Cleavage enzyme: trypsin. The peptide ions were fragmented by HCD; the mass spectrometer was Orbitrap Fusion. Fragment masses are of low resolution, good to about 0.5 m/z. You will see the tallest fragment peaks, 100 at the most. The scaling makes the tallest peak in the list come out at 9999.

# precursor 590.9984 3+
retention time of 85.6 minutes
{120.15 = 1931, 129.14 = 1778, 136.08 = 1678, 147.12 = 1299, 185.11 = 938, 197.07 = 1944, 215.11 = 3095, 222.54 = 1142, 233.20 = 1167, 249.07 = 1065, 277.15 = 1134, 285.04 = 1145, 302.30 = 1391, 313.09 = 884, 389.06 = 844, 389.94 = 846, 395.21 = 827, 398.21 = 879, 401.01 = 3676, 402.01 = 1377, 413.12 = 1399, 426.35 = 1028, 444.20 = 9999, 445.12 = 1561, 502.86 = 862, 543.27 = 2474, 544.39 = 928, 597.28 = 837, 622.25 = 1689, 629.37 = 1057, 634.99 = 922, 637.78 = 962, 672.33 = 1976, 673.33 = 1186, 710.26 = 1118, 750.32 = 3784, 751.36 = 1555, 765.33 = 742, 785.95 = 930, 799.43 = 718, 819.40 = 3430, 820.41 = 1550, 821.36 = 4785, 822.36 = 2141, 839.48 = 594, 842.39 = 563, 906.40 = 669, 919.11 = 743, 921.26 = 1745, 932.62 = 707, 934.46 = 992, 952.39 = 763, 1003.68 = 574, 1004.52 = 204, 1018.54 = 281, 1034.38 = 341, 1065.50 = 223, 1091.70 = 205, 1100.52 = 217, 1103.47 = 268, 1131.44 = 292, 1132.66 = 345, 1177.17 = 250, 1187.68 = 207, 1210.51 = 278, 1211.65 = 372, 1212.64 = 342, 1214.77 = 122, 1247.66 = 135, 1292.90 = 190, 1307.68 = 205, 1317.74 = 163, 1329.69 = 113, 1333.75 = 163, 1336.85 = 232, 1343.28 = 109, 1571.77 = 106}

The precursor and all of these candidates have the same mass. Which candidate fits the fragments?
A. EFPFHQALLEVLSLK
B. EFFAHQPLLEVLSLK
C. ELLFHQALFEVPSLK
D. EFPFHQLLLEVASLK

C
Matched fragment ions of the b and y series: 6 for A, 5 for B, 15 for C and 4 for D.

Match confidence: high
Peak labels:
120.15 F immonium
129.14 y1-H2O+
147.12 y1+
215.11 a2+
222.54 y4++
444.20 y4+
445.12 y4+ isotope
543.27 y5+
544.39 y5+ isotope
622.25 b5-H2O+
634.99 y11++
672.33 y6+
750.32 b6-H2O+
765.33 y13++
819.40 y7+
820.41 y7+ isotope
821.36 y14++
839.48 b7+
932.62 y8+
934.46 b8-H2O+
952.39 b8+
1003.68 y9+
1004.52 y9+ isotope
1131.44 y10+
1210.51 b10-H2O+
1211.65 b10-NH3+
1212.64 b10-NH3+ isotope